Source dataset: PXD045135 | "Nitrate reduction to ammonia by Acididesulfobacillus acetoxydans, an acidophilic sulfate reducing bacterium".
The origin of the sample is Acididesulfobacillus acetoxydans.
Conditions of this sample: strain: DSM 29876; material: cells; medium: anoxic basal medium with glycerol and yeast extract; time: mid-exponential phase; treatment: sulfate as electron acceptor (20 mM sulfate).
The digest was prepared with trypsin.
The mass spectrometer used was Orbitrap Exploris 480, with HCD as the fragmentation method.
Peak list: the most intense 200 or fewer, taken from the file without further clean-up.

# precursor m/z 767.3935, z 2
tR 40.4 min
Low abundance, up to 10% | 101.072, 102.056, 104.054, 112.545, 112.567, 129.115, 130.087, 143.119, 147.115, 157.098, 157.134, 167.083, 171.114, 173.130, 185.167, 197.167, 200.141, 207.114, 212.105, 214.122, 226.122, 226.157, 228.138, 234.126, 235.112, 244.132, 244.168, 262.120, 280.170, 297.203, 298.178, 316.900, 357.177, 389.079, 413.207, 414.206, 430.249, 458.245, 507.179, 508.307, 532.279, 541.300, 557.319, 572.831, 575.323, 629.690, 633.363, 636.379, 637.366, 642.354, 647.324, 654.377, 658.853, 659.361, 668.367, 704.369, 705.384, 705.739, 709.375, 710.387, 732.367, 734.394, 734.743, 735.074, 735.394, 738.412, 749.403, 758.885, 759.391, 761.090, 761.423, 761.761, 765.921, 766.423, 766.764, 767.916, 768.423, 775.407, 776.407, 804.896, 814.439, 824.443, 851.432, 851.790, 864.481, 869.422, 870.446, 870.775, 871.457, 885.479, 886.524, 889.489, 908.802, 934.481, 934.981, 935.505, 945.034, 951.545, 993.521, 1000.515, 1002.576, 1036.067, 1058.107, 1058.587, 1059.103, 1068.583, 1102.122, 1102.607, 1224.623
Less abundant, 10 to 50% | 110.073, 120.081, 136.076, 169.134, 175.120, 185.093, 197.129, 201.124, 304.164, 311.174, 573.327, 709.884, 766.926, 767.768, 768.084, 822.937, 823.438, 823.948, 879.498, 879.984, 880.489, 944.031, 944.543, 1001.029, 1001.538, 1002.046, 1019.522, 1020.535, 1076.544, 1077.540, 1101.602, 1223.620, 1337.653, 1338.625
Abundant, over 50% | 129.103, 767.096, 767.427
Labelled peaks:
- 102.056: imm(E)
- 120.081: imm(F)
- 129.115: imm(R)
- 169.134: a2
- 175.120: y1
- 197.129: b2
- 226.122: GPA internal
- 311.174: b3
- 430.249: a4
- 458.245: b4
- 557.319: y5-H2O
- 575.323: y5
- 704.369: y6
- 758.885: precursor-NH3++
- 759.391: precursor-NH3++ iso1
- 851.432: y7
- 1019.522: y9
- 1076.544: y10
- 1077.540: y10 iso1
- 1223.620: y11
- 1224.623: y11 iso1
- 1337.653: y12
Best candidate: PVNFGPAFEGETIR
Posterior probability: 0.99
Molecular formula: C70H104N18O21
Calculated mass: 1532.7623 Da
Bonds covered: 8 of 13
Taxon: Acididesulfobacillus acetoxydans
Precursor neutral mass: 1532.772 Da